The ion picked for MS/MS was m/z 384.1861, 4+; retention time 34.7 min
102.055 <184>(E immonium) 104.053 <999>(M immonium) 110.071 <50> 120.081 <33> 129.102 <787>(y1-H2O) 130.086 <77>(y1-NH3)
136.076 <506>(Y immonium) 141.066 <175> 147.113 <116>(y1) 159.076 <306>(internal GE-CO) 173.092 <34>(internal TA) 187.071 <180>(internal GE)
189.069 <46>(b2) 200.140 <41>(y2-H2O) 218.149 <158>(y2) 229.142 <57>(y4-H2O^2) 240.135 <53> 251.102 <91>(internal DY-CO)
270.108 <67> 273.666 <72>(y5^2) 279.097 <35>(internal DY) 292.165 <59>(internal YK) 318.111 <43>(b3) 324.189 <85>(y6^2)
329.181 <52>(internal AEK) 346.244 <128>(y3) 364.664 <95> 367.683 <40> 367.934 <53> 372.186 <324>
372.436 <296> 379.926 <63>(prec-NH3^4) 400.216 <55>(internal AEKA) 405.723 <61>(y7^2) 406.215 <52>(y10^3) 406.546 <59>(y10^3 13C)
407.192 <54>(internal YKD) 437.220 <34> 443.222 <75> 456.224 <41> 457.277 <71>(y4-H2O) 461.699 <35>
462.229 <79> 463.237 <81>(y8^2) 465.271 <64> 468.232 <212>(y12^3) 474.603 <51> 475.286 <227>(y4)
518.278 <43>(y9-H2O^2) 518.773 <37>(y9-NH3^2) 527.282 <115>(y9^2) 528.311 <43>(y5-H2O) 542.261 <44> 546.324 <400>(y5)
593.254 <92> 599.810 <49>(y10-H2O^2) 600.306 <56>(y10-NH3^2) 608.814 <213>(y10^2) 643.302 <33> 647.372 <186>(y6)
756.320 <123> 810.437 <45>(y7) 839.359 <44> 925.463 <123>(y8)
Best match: MGEYKDYTAEKAK
Certainty: firm, 99%
Mods: none | Chemical formula: C67H104N16O23S | Calculated monoisotopic mass: 1532.7181 Da | Precursor mass error: -1.8 ppm | Intensity explained: 77% | Cleavages seen: 12 of 12 | Measured neutral mass: 1532.715 Da | Residues the ladder does not order: none

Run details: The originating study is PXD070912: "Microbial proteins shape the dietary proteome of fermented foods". Recorded for this sample: material: tempeh; extract: SDS lysate, S-Trap tryptic peptides. The enzyme used for digestion was trypsin. Mass spectrometer Orbitrap Exploris 480, fragmentation HCD.